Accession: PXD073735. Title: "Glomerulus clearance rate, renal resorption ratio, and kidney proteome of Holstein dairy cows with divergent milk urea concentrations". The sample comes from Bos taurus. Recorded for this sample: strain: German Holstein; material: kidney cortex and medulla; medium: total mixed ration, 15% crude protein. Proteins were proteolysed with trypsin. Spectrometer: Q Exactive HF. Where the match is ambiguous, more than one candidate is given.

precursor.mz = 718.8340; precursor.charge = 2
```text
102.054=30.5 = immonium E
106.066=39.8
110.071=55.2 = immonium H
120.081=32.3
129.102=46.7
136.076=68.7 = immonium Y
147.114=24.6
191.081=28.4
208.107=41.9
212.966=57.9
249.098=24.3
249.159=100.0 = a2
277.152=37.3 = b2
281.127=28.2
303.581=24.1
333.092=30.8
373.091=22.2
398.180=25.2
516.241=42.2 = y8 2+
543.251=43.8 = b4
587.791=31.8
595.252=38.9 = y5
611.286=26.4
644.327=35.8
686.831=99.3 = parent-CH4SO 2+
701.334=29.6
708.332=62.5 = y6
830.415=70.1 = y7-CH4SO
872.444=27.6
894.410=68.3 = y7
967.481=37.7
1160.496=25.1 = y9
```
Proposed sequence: YLEHWLSM(+15.99)EGR - 99%
Chemical formula: C64H93N17O19S | Monoisotopic mass: 1435.6554 Da | Intensity explained: 55%